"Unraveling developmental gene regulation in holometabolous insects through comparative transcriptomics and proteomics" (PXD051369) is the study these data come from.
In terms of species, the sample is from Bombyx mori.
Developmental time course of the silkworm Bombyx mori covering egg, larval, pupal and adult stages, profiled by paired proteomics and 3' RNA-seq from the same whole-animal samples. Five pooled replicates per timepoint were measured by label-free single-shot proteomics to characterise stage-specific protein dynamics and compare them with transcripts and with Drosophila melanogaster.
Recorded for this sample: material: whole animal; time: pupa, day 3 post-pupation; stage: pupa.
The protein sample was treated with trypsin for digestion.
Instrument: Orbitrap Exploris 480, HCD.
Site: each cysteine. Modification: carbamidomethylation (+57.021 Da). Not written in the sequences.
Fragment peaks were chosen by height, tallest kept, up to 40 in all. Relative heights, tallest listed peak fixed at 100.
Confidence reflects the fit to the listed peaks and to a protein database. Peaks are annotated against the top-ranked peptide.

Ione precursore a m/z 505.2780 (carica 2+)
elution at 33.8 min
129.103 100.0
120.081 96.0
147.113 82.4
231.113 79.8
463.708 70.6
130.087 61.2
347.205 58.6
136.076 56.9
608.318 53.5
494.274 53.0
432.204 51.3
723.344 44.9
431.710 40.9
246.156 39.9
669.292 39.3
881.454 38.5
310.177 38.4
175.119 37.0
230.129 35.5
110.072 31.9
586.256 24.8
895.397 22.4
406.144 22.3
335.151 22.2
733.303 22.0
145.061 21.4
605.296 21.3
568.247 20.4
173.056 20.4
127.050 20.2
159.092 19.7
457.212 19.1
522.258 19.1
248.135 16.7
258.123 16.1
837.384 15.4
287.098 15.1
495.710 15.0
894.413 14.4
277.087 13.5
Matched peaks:
147.113  y1
881.454  y7
129.103  y1-H2O
130.087  y1-NH3
120.081  imm(F)
136.076  imm(Y)
Potential peptides: {"KPYNNFVK": "highly likely, 90%"}
PTMs: none | Elemental formula: C48H72N12O12 | Matched intensity: 29% | Bond coverage: 2 of 7 | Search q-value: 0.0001 | Residues whose order the peaks leave open: P2-V7